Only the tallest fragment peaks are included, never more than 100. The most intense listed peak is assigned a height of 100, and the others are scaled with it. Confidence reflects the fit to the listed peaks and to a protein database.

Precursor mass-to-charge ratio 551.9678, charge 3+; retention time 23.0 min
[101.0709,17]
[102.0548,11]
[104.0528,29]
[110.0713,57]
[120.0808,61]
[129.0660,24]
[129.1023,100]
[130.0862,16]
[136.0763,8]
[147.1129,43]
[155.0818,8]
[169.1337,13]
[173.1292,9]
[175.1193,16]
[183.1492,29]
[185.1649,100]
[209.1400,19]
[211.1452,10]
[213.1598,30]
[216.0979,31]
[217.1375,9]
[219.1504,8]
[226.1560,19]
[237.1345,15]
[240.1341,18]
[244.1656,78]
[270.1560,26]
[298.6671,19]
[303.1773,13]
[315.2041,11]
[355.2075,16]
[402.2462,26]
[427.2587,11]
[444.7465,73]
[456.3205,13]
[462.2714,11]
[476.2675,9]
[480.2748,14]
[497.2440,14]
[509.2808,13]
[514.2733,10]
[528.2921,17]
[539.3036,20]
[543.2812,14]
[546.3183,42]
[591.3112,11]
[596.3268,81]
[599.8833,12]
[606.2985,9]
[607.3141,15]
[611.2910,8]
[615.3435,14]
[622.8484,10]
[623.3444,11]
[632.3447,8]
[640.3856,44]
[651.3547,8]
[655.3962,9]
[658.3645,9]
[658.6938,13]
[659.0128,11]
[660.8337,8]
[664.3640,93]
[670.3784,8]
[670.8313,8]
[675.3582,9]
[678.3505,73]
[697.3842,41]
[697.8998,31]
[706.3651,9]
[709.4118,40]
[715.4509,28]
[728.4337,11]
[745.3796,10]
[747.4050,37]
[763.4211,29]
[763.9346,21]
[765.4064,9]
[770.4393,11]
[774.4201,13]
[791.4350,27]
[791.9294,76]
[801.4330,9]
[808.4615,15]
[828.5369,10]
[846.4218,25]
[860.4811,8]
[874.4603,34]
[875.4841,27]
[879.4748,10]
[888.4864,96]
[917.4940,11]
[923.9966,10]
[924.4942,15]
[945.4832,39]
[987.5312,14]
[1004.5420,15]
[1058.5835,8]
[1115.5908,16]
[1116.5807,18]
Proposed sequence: AGMDTRLTVLGHVQR
Reliability: 0.99
Elemental formula: C69H120N24O21S
Error: +2.1 ppm
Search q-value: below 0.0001
Neutral mass: 1652.882 Da
Stretches of unproven order: T5-T8
Labelled peaks:
596.3268	y5
791.9294	y14^2
110.0713	H immonium
640.3856	y11^2
709.4118	y6
945.4832	b9
697.8998	y12^2
104.0528	M immonium
763.4211	y13^2
402.2462	y3
270.1560	y4^2
846.4218	b8
129.0660	b2
539.3036	y4
298.6671	y5^2
101.0709	a2
528.2921	y14^3
1115.5908	b11
175.1193	y1
355.2075	y6^2
509.2808	y13^3
303.1773	y2
917.4940	a9
Another precursor seems to contribute: IVFADRGKVNVEKGVEFAPK (4+, m/z 551.56): y1 147.1129, b2 213.1598, y2 244.1656, y3 315.2041, y4 462.2714, y5 591.3112, y7 747.4050, y9 1004.5420

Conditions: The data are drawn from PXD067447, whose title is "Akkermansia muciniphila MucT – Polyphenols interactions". The sample material stems from Akkermansia muciniphila ATCC BAA-835. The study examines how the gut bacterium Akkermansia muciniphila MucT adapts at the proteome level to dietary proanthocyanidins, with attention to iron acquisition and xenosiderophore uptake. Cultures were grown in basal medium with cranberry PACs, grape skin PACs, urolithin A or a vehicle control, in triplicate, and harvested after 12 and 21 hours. Cell pellets lysed by sonication in Tris buffer, proteins reduced, alkylated and trypsin digested; peptides analysed by nanoLC-MS/MS on an nLC1000 with an Orbitrap Exploris 480. Recorded for this sample: strain: MucT (ATCC BAA-835); material: cells; medium: basal medium; treatment: vehicle control; time: 21 h. Digestion was done with trypsin. Run on Orbitrap Exploris 480, fragmented with HCD.